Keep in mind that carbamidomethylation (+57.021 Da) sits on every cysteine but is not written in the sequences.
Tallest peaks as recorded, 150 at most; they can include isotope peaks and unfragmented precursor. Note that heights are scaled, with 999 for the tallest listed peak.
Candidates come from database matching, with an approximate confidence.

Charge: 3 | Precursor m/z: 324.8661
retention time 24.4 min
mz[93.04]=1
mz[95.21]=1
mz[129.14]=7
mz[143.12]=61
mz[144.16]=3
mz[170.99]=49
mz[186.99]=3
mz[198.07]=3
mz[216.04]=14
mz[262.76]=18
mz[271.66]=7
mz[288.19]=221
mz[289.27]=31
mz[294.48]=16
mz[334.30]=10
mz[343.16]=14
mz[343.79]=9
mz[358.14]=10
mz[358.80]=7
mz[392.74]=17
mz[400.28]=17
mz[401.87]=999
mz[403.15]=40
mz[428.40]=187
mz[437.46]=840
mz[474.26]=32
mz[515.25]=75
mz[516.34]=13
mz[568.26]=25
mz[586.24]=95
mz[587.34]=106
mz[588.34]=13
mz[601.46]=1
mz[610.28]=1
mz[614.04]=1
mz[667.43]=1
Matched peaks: 288.19 = y2 +LR, 403.15 = y3 +D, 474.26 = y4 +A, 587.34 = y5 +L, 401.87 = y7^2+ +SK, 437.46 = y8^2+ +A, 170.99 = b2 +VA, 428.40 = y8-H2O^2+, 143.12 = a2, 588.34 = y5 M+1
Top candidate: VASKLADLR (99%)
Molecular formula: C42H77N13O13 | Precursor mass error: +0.1 ppm | Cleavages seen: 6 of 8 | Observed mass: 971.576 Da | Order taken from the database: S3-K4, L8-R9

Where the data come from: Proteins were subjected to digestion with trypsin. Spectra were recorded on LTQ FT Ultra using CID fragmentation. Fragments were measured at unit resolution, so match them within 0.5 m/z.